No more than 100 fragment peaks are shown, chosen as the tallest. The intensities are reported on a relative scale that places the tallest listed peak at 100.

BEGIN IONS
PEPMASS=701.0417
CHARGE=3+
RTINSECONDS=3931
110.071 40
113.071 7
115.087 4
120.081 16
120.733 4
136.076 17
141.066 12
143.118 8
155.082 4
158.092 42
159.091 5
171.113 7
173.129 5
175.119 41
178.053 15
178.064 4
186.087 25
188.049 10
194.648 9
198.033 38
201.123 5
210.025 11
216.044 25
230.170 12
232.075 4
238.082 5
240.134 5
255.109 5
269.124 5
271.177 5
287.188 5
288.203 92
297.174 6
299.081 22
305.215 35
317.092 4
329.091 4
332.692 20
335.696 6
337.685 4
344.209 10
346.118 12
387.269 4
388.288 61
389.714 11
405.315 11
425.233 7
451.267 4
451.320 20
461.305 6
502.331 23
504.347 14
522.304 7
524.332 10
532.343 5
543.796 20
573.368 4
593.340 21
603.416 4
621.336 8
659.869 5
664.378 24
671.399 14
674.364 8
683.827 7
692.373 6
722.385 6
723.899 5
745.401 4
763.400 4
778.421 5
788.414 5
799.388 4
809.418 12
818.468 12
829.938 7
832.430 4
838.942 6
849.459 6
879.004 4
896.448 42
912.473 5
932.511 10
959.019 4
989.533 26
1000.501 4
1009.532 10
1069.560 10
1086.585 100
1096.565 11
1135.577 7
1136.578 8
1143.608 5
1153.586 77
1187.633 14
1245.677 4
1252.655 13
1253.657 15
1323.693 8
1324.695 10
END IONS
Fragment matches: 175.119 (y1 +R), 288.203 (y2 +I), 621.336 (y5 +AFD), 722.385 (y6 +T), 809.418 (y7 +S), 896.448 (y8 +S), 1009.532 (y9 +I), 1096.565 (y10 +S), 1153.586 (y11 +G), 1252.655 (y12 +V), 1323.693 (y13 +A), 186.087 (b2 +NA), 346.118 (b3 +C[Carbamidomethyl]), 778.421 (b4 +K[TMTpro]), 389.714 (b4++), 849.459 (b5 +A), 425.233 (b5++), 271.177 (y2-NH3), 1135.577 (y11-H2O), 329.091 (b3-NH3), 832.430 (b5-NH3), 158.092 (a2), 603.416 (internal K[TMTpro]AV), 664.378 (internal AC[Carbamidomethyl]K[TMTpro]), 120.081 (imm. F), 305.215 (whole tag), 1136.578 (y11-H2O 13C), 1253.657 (y12 13C), 1324.695 (y13 13C)
Candidates, best first:
1. NAC[Carbamidomethyl]K[TMTpro]AVGSISSTAFDIR (prob. 0.99)
Modifications: carbamidomethylation on C3 and a TMTpro tag on K4
Molecular formula: C83[13C]7H150N24[15N]2O29S
Calculated monoisotopic mass: 2100.0958 Da
Share of listed intensity explained: 40%
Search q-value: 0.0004
Protein: Clustered mitochondria protein homolog (Cluh, Q5SW19)
Residues: 702-718
Species: Mus musculus
Measured neutral mass: 2100.103 Da

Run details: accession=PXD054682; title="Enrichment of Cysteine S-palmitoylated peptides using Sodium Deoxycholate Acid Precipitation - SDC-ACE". Organisms in this study: Acyrthosiphon pisum and Mus musculus. The study introduces SDC-ACE, an enrichment method for S-palmitoylated peptides based on their co-precipitation with sodium deoxycholate under acidic conditions. It is applied to mouse brain, to six mouse tissues compared by TMTpro labelling, and to brains of diabetic db/db mice versus wild type. Sample conditions: material: tissue membrane protein fraction (pooled TMT mix of six tissues); tmt channels: kidney, heart, brain, liver, brown adipose tissue, white adipose tissue (2 replicates each), tissue mixture; extract: SDC-ACE enriched de-palmitoylated peptides; method: TMTpro labelling, high pH RP fractionation, Orbitrap Exploris 480, HCD; fraction: high pH fraction 05. Cleaved with trypsin. Tandem mass spectra were obtained by HCD.